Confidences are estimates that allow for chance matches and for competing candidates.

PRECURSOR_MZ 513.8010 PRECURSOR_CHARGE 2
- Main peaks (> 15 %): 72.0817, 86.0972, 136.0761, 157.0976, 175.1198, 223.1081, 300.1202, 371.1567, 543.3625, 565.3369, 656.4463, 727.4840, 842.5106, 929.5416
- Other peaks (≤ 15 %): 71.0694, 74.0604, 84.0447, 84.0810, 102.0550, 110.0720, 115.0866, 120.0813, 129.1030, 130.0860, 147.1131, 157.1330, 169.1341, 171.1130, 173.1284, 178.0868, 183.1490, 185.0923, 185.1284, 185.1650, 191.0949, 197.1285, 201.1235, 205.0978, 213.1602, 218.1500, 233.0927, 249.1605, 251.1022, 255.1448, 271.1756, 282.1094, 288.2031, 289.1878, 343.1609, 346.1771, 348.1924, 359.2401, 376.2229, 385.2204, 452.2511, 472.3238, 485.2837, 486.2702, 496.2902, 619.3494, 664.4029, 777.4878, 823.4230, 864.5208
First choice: PSDAIALALR
Confidence in the match: almost certain
Chemical formula: C45H79N13O14; Monoisotopic mass: 1025.5869 Da; Explained intensity: 46%; Bonds covered: 9 of 9; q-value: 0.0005; Protein: BFN domain-containing protein (SRIMR7_35870, A0ABY3ZDI0); Residues: 101-110; Species: Streptomyces rimosus; Residues the ladder does not order: none
Explained peaks:
m/z 175.1198: y1
m/z 288.2031: y2
m/z 359.2401: y3
m/z 472.3238: y4
m/z 543.3625: y5
m/z 656.4463: y6
m/z 727.4840: y7
m/z 842.5106: y8
m/z 929.5416: y9
m/z 185.0923: b2
m/z 300.1202: b3
m/z 371.1567: b4
m/z 271.1756: y2-NH3
m/z 282.1094: b3-H2O
m/z 157.0976: a2
m/z 343.1609: a4
m/z 157.1330: internal AI-CO
m/z 185.1284: internal AI
m/z 86.0972: imm L/I

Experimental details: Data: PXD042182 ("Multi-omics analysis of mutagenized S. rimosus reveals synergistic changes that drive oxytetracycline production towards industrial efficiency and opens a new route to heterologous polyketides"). The sample analysed here came from Streptomyces rimosus subsp. rimosus. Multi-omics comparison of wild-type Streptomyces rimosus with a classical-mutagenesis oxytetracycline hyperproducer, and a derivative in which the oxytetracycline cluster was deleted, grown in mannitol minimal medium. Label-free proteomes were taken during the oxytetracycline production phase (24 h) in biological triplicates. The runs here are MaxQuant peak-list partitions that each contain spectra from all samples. Sample details: material: cells. Digested with trypsin. Note that the instrument was Q Exactive HF. Fragment m/z values are singly charged equivalents where a charge could be assigned, and as recorded otherwise.